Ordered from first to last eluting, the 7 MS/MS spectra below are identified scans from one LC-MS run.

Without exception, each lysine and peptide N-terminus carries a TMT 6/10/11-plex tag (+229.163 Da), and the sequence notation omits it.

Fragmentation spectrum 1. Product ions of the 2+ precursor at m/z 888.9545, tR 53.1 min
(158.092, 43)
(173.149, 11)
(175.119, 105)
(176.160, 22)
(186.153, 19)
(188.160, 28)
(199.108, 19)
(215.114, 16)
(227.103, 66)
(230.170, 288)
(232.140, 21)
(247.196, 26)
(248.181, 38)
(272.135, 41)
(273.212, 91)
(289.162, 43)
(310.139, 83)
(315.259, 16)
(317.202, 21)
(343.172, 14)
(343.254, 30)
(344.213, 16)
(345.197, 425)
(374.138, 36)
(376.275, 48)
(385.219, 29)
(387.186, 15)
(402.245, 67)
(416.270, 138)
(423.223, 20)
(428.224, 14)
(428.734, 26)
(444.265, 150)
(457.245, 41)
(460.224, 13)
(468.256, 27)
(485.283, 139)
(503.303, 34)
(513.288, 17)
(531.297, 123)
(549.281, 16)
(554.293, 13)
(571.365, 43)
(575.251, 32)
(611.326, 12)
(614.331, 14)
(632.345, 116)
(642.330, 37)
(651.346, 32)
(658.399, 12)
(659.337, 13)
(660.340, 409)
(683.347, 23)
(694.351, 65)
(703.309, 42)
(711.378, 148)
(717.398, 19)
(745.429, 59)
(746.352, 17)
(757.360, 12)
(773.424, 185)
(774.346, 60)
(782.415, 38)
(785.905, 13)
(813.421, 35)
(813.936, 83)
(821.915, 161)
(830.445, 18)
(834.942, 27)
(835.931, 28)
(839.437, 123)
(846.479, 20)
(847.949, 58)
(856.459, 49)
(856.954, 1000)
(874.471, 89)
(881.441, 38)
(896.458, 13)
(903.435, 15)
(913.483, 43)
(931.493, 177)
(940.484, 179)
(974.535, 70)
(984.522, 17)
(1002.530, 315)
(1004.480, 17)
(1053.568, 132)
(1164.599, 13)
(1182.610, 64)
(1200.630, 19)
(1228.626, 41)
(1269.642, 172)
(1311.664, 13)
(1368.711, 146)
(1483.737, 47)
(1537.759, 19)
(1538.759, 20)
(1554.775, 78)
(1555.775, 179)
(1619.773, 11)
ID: DVSEITGAPEM[Oxidation]LGGR
Confidence in the match: firm
PTMs: oxidation on M11
Explained intensity: 74%
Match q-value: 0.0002
From protein: Bifunctional purine biosynthesis protein ATIC (BEST:GH11240, Q9VC18)
Measured neutral mass: 1775.894 Da
Order not shown by the fragments: P9-E10
Fragment assignments: 158.092 y1-17, 175.119 y1, 215.114 y2-17, 230.170 whole tag, 232.140 y2, 272.135 y3-17, 289.162 y3, 317.202 a1, 345.197 b1, 374.138 PEM[Oxidation] internal, 385.219 y4-17, 402.245 y4, 416.270 a2, 444.265 b2, 485.283 y5-64, 503.303 a3, 513.288 b3-18, 531.297 b3, 549.281 y5, 632.345 a4, 642.330 b4-18, 660.340 b4, 711.378 y7-64, 745.429 a5, 757.360 y7-18, 773.424 b5, 782.415 y8-64, 839.437 y9-64, 846.479 a6, 856.459 b6-18, 856.954 precursor-64^2+, 874.471 b6, 903.435 y9, 913.483 b7-18, 931.493 b7, 940.484 y10-64, 974.535 a8, 984.522 b8-18, 1002.530 b8, 1004.480 y10, 1053.568 y11-64, 1182.610 y12-64, 1200.630 a10, 1228.626 b10, 1269.642 y13-64, 1311.664 b11-64, 1368.711 y14-64

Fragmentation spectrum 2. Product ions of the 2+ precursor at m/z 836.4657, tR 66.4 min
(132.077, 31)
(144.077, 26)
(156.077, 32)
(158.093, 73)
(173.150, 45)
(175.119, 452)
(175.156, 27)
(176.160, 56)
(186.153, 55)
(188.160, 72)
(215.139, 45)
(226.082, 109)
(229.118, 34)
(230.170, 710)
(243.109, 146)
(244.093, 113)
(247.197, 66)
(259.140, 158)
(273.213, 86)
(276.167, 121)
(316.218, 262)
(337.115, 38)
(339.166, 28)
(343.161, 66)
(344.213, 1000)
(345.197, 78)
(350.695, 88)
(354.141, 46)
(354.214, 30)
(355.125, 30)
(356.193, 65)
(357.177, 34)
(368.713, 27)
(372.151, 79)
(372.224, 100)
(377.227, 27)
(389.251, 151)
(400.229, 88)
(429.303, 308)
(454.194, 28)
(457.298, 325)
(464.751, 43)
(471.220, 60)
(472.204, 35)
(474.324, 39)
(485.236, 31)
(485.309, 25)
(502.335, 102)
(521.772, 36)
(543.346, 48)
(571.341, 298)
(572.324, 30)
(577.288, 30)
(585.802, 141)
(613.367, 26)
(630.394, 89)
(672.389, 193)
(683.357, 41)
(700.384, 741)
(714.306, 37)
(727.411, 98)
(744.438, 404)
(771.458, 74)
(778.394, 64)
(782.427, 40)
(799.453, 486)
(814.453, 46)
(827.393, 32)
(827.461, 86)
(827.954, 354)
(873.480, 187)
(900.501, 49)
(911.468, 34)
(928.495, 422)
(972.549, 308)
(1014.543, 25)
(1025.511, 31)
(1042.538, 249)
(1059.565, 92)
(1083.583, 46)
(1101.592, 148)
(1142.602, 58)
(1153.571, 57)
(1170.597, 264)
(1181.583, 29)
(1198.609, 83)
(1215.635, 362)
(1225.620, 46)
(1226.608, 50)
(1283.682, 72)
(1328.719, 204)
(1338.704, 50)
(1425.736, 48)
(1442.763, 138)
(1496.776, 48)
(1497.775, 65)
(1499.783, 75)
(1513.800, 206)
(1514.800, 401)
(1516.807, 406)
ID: NINEVENQILTR
Confidence in the match: firm
PTMs: only the fixed ones
Explained intensity: 77%
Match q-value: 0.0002
From protein: Alpha-actinin, sarcomeric (Actn, P18091)
Measured neutral mass: 1670.917 Da
Order not shown by the fragments: none
Fragment assignments: 158.093 y1-17, 175.119 y1, 215.139 LT internal, 226.082 NE-18 internal, 229.118 EV internal, 230.170 whole tag, 243.109 NQ internal, 244.093 NE internal, 259.140 y2-17, 276.167 y2, 316.218 a1, 339.166 INE-18 internal, 343.161 NEV internal, 344.213 b1, 354.141 ENQ-18 internal, 356.193 NQI internal, 357.177 INE internal, 372.151 ENQ internal, 372.224 y3-17, 389.251 y3, 429.303 a2, 457.298 b2, 471.220 VENQ internal, 472.204 NEVE internal, 485.236 ENQI internal, 485.309 y4-17, 502.335 y4, 543.346 a3, 571.341 b3, 613.367 y5-17, 630.394 y5, 672.389 a4, 683.357 b4-17, 700.384 b4, 727.411 y6-17, 744.438 y6, 771.458 a5, 782.427 b5-17, 799.453 b5, 827.461 precursor-18^2+, 827.954 precursor-17^2+, 873.480 y7, 900.501 a6, 911.468 b6-17, 928.495 b6, 972.549 y8, 1014.543 a7, 1025.511 b7-17, 1042.538 b7, 1083.583 y9-18, 1101.592 y9, 1142.602 a8, 1153.571 b8-17, 1170.597 b8, 1198.609 y10-17, 1215.635 y10, 1283.682 b9, 1328.719 y11

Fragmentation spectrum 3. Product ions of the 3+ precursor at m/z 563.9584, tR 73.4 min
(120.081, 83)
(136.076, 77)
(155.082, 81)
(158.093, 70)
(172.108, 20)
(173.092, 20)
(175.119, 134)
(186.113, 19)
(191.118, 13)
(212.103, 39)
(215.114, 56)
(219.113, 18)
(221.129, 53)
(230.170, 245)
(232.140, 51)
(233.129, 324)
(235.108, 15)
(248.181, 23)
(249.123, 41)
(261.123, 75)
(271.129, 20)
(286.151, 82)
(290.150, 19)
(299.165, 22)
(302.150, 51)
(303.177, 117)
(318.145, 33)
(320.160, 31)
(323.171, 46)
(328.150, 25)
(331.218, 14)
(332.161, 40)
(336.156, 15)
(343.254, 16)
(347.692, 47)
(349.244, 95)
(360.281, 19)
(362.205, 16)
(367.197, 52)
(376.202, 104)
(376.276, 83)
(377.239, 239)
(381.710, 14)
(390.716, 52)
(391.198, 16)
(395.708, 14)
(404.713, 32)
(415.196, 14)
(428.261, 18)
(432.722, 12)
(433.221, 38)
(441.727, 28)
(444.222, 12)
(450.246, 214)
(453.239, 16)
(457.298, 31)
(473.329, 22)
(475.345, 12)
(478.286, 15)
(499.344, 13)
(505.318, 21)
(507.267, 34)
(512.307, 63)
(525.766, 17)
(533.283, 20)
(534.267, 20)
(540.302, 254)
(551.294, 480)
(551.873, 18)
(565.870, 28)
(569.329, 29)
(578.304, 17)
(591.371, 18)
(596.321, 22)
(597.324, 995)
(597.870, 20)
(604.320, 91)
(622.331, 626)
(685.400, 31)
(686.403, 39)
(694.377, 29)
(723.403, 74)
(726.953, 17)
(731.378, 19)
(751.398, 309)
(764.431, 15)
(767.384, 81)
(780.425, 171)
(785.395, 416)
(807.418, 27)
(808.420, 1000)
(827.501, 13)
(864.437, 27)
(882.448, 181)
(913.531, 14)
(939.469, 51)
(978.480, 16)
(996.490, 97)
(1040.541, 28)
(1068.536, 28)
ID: FYGPGGPYATFAGR
Confidence in the match: firm
PTMs: only the fixed ones
Explained intensity: 86%
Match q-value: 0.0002
From protein: LD12946p (MSBP, Q9VXM4)
Measured neutral mass: 1688.853 Da
Order not shown by the fragments: none
Fragment assignments: 120.081 F immonium, 136.076 Y immonium, 155.082 GP internal, 158.093 y1-17, 173.092 AT internal, 175.119 y1, 191.118 FA-28 internal, 212.103 GPG internal, 215.114 y2-17, 219.113 FA internal, 221.129 TF-28 internal, 230.170 whole tag, 232.140 y2, 233.129 PY-28 internal, 235.108 YA internal, 249.123 TF internal, 261.123 PY internal, 286.151 y3-17, 302.150 ATF-18 internal, 303.177 y3, 318.145 YGP internal, 320.160 ATF internal, 332.161 PYA internal, 336.156 YAT internal, 349.244 a1, 377.239 b1, 391.198 ATFA internal, 432.722 y8-18^2+, 433.221 y4-17, 441.727 y8^2+, 450.246 y4, 512.307 a2, 533.283 y5-18, 534.267 y5-17, 540.302 b2, 551.294 y5, 569.329 a3, 597.324 b3, 604.320 y6-18, 622.331 y6, 694.377 b4, 723.403 a5, 751.398 b5, 767.384 y7-18, 780.425 a6, 785.395 y7, 808.420 b6, 864.437 y8-18, 882.448 y8, 939.469 y9, 978.480 y10-18, 996.490 y10, 1040.541 a8, 1068.536 b8

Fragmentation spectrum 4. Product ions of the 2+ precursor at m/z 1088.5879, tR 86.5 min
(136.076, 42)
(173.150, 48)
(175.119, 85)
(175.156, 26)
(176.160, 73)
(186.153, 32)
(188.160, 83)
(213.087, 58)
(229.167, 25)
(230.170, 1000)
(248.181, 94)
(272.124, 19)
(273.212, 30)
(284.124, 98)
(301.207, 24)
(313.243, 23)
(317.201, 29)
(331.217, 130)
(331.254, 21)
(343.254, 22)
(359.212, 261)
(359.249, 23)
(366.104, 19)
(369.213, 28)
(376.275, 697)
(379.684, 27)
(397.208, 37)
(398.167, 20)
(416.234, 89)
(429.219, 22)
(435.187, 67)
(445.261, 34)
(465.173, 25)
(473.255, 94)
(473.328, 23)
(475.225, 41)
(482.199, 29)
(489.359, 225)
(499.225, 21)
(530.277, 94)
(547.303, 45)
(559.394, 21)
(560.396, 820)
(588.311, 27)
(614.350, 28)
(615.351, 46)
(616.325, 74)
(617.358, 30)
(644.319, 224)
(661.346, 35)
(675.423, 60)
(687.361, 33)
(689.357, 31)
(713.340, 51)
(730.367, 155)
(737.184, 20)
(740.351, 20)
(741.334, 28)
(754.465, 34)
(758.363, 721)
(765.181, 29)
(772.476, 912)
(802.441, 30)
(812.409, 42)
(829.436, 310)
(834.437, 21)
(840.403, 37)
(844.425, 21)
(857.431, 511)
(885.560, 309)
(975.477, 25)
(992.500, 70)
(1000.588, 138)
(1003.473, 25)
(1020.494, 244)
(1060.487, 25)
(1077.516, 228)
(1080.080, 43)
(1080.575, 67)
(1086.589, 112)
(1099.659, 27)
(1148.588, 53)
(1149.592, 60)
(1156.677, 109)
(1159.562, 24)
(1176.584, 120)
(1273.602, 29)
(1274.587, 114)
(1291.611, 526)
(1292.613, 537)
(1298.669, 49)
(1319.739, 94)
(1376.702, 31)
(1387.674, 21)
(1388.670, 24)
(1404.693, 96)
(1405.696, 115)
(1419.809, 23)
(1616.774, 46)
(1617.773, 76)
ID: EGGGNNVYGVDIPDALK
Confidence in the match: firm
PTMs: only the fixed ones
Explained intensity: 86%
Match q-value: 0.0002
Measured neutral mass: 2175.161 Da
Order not shown by the fragments: none
Fragment assignments: 136.076 Y immonium, 213.087 PD internal, 230.170 whole tag, 272.124 GVD internal, 284.124 PDA internal, 331.217 a1, 359.212 b1, 359.249 y1-17, 376.275 y1, 397.208 IPDA internal, 416.234 b2, 435.187 YGVD internal, 445.261 a3, 473.255 b3, 489.359 y2, 530.277 b4, 560.396 y3, 616.325 a5, 644.319 b5, 675.423 y4, 730.367 a6, 740.351 b6-18, 741.334 b6-17, 754.465 y5-18, 758.363 b6, 772.476 y5, 829.436 a7, 840.403 b7-17, 857.431 b7, 885.560 y6, 992.500 a8, 1000.588 y7, 1003.473 b8-17, 1020.494 b8, 1060.487 b9-17, 1077.516 b9, 1080.080 precursor-17^2+, 1080.575 precursor-17^2+ isotope, 1099.659 y8, 1148.588 a10, 1149.592 a10 isotope, 1156.677 y9, 1159.562 b10-17, 1176.584 b10, 1273.602 b11-18, 1274.587 b11-17, 1291.611 b11, 1292.613 b11 isotope, 1319.739 y10, 1376.702 a12, 1387.674 b12-17, 1388.670 b12-17 isotope, 1404.693 b12, 1405.696 b12 isotope, 1616.774 b14, 1617.773 b14 isotope

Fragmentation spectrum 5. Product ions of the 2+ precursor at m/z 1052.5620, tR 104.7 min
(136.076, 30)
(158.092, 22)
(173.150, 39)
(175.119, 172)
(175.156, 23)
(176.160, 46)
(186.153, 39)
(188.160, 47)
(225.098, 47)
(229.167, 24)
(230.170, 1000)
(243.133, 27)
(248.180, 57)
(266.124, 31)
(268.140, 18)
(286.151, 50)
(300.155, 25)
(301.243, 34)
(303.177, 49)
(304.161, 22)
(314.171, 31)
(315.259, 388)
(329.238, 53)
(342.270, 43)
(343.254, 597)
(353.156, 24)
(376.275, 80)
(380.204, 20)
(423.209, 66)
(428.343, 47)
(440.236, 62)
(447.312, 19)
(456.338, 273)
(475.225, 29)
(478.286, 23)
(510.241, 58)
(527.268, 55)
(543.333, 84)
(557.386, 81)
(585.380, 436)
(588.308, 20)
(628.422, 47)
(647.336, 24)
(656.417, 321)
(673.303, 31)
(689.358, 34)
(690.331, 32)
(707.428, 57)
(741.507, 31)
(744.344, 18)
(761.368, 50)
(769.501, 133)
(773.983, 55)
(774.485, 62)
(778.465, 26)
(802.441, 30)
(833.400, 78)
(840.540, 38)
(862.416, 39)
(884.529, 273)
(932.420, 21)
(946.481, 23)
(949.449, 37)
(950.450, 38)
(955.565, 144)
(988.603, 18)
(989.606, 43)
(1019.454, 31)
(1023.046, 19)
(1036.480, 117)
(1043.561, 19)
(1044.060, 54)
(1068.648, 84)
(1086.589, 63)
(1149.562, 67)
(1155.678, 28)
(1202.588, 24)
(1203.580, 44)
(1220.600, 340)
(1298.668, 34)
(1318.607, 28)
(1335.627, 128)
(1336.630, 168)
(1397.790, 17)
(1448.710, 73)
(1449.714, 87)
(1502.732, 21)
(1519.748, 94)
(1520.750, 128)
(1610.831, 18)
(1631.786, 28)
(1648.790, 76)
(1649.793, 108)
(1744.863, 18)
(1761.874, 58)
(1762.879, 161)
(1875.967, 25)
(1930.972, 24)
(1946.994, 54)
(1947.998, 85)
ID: IIEAIDAISSTAYSHQR
Confidence in the match: firm
PTMs: only the fixed ones
Explained intensity: 79%
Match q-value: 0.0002
Measured neutral mass: 2103.109 Da
Order not shown by the fragments: none
Fragment assignments: 136.076 Y immonium, 158.092 y1-17, 175.119 y1, 225.098 SH internal, 230.170 whole tag, 243.133 IE internal, 266.124 HQ internal, 286.151 y2-17, 300.155 AID internal, 303.177 y2, 314.171 IEA internal, 315.259 a1, 343.254 b1, 353.156 SHQ internal, 423.209 y3-17, 428.343 a2, 440.236 y3, 456.338 b2, 475.225 y8^2+, 510.241 y4-17, 527.268 y4, 557.386 a3, 585.380 b3, 628.422 a4, 656.417 b4, 673.303 y5-17, 690.331 y5, 741.507 a5, 744.344 y6-17, 761.368 y6, 769.501 b5, 862.416 y7, 884.529 b6, 932.420 y8-17, 949.449 y8, 950.450 y8 isotope, 955.565 b7, 1019.454 y9-17, 1036.480 y9, 1043.561 precursor-18^2+, 1044.060 precursor-17^2+, 1068.648 b8, 1149.562 y10, 1155.678 b9, 1202.588 y11-18, 1203.580 y11-17, 1220.600 y11, 1318.607 y12-17, 1335.627 y12, 1336.630 y12 isotope, 1448.710 y13, 1449.714 y13 isotope, 1502.732 y14-17, 1519.748 y14, 1520.750 y14 isotope, 1648.790 y15, 1649.793 y15 isotope, 1744.863 y16-17, 1761.874 y16

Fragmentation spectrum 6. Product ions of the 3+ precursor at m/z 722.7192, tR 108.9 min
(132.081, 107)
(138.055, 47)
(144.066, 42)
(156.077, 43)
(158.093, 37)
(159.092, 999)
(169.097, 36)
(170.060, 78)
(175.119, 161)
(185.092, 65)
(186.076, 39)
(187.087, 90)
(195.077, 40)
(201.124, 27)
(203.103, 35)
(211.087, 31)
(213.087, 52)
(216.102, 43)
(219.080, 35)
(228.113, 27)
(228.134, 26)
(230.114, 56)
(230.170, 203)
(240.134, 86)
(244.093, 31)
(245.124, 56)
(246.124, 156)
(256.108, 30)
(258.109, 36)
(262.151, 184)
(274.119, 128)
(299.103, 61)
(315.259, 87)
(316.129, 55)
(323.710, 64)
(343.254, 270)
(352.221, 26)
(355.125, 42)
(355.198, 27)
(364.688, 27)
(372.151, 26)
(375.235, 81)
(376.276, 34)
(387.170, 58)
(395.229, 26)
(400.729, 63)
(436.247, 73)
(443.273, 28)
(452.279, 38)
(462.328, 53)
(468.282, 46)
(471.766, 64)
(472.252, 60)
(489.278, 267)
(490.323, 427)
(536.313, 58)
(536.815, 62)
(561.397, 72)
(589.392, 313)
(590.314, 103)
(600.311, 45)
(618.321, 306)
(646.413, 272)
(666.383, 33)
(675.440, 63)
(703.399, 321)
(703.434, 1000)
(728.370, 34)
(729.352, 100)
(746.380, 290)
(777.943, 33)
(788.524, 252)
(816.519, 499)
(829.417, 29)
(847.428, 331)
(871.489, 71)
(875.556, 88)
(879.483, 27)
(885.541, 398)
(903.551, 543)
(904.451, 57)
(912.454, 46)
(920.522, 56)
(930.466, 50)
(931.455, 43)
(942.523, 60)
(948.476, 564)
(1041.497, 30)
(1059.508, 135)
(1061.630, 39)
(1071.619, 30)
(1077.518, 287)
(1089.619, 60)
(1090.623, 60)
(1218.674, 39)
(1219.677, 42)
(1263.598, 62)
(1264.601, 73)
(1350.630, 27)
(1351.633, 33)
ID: LFVGGLSWETTQENLSR
Confidence in the match: firm
PTMs: only the fixed ones
Explained intensity: 79%
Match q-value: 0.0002
Measured neutral mass: 2165.136 Da
Order not shown by the fragments: none
Fragment assignments: 158.093 y1-17, 159.092 W immonium, 175.119 y1, 185.092 TT-18 internal, 201.124 LS internal, 203.103 TT internal, 228.134 NL internal, 230.114 TQ internal, 230.170 whole tag, 244.093 EN internal, 245.124 y2-17, 246.124 SW-28 internal, 256.108 SW-18 internal, 258.109 QE internal, 262.151 y2, 274.119 SW internal, 315.259 a1, 316.129 WE internal, 343.254 b1, 364.688 y6-18^2+, 372.151 QEN internal, 375.235 y3, 462.328 a2, 472.252 y4-17, 489.278 y4, 490.323 b2, 561.397 a3, 589.392 b3, 600.311 y5-18, 618.321 y5, 646.413 b4, 675.440 a5, 703.434 b5, 728.370 y6-18, 729.352 y6-17, 746.380 y6, 788.524 a6, 816.519 b6, 829.417 y7-18, 847.428 y7, 875.556 a7, 885.541 b7-18, 903.551 b7, 912.454 y16^2+, 930.466 y8-18, 931.455 y8-17, 948.476 y8, 1059.508 y9-18, 1071.619 b8-18, 1077.518 y9, 1218.674 b9, 1219.677 b9 isotope, 1263.598 y10, 1264.601 y10 isotope, 1350.630 y11, 1351.633 y11 isotope

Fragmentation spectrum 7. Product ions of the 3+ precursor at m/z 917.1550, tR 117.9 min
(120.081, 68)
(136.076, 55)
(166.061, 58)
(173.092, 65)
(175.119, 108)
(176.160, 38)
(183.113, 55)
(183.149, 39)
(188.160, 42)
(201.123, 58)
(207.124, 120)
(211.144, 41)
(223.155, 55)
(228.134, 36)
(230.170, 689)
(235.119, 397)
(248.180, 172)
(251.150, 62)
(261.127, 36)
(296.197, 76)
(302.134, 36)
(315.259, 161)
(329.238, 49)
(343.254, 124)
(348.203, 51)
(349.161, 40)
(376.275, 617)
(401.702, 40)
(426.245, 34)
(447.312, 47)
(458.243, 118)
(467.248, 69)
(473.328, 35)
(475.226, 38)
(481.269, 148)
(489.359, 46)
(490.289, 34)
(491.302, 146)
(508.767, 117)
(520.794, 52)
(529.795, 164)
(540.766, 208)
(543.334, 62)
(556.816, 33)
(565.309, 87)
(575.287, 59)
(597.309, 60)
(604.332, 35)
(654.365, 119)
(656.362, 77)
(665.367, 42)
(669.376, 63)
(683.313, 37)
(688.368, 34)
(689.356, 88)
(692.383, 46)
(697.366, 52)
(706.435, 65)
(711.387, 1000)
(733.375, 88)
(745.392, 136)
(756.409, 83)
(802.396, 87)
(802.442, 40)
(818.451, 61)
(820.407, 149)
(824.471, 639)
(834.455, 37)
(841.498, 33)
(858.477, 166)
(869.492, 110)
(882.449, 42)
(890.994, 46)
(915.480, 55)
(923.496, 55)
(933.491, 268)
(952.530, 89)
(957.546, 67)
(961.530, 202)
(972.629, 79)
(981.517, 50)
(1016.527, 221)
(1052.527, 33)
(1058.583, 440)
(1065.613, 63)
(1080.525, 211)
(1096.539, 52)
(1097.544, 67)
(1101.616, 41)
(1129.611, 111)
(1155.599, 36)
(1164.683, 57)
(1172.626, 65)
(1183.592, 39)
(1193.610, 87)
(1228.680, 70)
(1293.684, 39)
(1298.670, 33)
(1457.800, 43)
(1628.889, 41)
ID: IM[Oxidation]NESLM[Oxidation]LVTALNPHIGYDK
Confidence in the match: good
PTMs: oxidation on M2 and oxidation on M7
Explained intensity: 68%
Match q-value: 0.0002
Measured neutral mass: 2748.443 Da
Order not shown by the fragments: T10-L12
Fragment assignments: 136.076 Y immonium, 173.092 TA internal, 183.113 SL-18 internal, 201.123 SL internal, 207.124 PH-28 internal, 223.155 HI-28 internal, 228.134 LN internal, 230.170 whole tag, 235.119 PH internal, 251.150 HI internal, 261.127 LM[Oxidation] internal, 315.259 a1, 343.254 b1, 348.203 PHI internal, 349.161 NPH internal, 376.275 y1, 481.269 y6^2+, 490.289 b2, 491.302 y2, 520.794 y7-18^2+, 529.795 y7^2+, 604.332 b3, 654.365 y3, 669.376 b4-64, 683.313 PHIGYD internal, 711.387 y4, 733.375 b4, 756.409 b5-64, 802.396 b5-18, 820.407 b5, 824.471 y5, 869.492 b6-64, 915.480 b6-18, 933.491 b6, 961.530 y6, 1016.527 b7-64, 1052.527 a7, 1058.583 y7, 1080.525 b7, 1129.611 b8-64, 1155.599 y8-17, 1172.626 y8, 1193.610 b8, 1228.680 b9-64, 1457.800 y11

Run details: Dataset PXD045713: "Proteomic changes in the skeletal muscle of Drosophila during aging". The sample analysed here came from Drosophila melanogaster. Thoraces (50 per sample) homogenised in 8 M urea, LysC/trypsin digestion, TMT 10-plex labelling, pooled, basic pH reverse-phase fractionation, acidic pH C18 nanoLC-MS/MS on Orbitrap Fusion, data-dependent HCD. Protease: trypsin. Which instrument and fragmentation? Orbitrap Fusion and HCD.